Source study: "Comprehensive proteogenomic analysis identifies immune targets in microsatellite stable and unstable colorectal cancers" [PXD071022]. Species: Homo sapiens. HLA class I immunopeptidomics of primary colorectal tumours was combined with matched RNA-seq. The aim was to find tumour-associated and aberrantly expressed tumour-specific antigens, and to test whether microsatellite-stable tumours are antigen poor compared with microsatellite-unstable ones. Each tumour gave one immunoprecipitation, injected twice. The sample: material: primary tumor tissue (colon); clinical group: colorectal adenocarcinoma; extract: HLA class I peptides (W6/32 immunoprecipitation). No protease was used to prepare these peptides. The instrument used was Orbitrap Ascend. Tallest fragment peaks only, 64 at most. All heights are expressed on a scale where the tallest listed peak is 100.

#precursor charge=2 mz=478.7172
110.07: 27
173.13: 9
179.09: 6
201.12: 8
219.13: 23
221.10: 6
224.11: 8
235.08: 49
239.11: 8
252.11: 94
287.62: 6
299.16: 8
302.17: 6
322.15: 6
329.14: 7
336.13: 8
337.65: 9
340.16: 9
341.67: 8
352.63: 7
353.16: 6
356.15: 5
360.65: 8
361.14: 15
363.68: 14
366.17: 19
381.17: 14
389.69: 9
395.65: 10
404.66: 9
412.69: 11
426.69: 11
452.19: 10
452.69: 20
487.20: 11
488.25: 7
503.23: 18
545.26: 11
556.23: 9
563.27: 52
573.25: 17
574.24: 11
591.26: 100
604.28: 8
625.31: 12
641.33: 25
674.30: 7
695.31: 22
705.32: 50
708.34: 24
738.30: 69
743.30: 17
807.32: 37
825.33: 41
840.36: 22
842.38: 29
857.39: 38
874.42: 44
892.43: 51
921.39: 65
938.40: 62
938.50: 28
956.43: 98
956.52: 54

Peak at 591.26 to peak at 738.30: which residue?
The gap amounts to 147.04; the matching residue is methionine (M) with oxidation at residue mass 147.04.

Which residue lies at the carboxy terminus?
Leucine or isoleucine, written L/I.

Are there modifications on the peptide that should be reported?
Yes. Modification(s): oxidation on M6.

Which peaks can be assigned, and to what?
ion	m/z
y2	219.13
y3	366.17
y4	503.23
y5	604.28
y6	705.32
y7	842.38
b2	252.11
b3	353.16
b5	591.26
b6	738.30
b7	825.33
y2-H2O	201.12
y3-CH4SO	302.17
y6-CH4SO	641.33
y7-H2O++	412.69
b2-NH3	235.08
b3-NH3	336.13
b5-H2O	573.25
b5-NH3	574.24
b5-NH3++	287.62
b6-CH4SO	674.30
b6-H2O++	360.65
b6-NH3++	361.14
b7-H2O	807.32
b7-NH3++	404.66
a2	224.11
a5	563.27
prec	956.43
int. HT-H2O	221.10
int. HT	239.11
int. HTT-H2O	322.15
int. HTT	340.16
int. TTHM(ox)	487.20
imm(H)	110.07

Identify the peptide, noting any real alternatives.
NHTTHM(ox)SL, probability 0.99

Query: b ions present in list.
b2, b3, b5, b6 and b7.

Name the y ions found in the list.
y2, y3, y4, y5, y6 and y7.

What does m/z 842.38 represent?
Assignment for m/z 842.38: y7, i.e. the last 7 residues (HTTHMSL), charge 1+.

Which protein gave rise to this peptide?
Mitogen-activated protein kinase kinase kinase 20 (MAP3K20, Q9NYL2), residues 159 to 166.